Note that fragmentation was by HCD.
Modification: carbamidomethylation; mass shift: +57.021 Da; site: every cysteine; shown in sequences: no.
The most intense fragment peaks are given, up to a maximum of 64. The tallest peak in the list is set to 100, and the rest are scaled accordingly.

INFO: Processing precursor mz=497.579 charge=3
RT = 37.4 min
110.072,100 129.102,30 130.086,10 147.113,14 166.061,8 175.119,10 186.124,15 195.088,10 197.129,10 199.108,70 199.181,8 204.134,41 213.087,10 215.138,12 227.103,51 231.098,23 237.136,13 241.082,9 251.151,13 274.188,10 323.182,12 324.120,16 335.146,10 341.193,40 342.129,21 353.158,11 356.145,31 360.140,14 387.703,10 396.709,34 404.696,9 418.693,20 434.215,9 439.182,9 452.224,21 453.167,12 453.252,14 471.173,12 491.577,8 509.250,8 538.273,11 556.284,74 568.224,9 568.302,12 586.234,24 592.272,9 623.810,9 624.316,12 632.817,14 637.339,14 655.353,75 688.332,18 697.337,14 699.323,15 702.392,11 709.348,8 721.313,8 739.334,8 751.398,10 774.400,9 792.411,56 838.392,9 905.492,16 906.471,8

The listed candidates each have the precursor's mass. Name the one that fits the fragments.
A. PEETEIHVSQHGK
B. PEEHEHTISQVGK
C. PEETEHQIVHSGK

A
The matched b and y ions number 17 for A, 7 for B and 10 for C.

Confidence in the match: 0.99
Annotated peaks: 110.072 [imm(H)], 129.102 [y1-H2O], 130.086 [y1-NH3], 147.113 [y1], 186.124 [y2-H2O], 195.088 [internal HG], 199.108 [a2], 204.134 [y2], 213.087 [internal ET-H2O], 227.103 [b2], 231.098 [internal ET], 237.136 [internal HV], 251.151 [internal IH], 323.182 [y3-H2O], 335.146 [internal SQH-H2O], 341.193 [y3], 342.129 [internal EET-H2O], 353.158 [internal SQH], 356.145 [b3], 360.140 [internal EET], 387.703 [y7-H2O++], 396.709 [y7++], 418.693 [b7++], 439.182 [b4-H2O], 452.224 [y4-NH3], 453.252 [y8++], 491.577 [parent-H2O+++], 538.273 [y5-H2O], 556.284 [y5], 568.224 [b5-H2O], 568.302 [y10++], 586.234 [b5], 623.810 [y11-H2O++], 624.316 [y11-H2O++ M+1], 632.817 [y11++], 637.339 [y6-H2O], 655.353 [y6], 688.332 [y12-H2O++], 697.337 [y12++], 699.323 [b6], 774.400 [y7-H2O], 792.411 [y7], 905.492 [y8]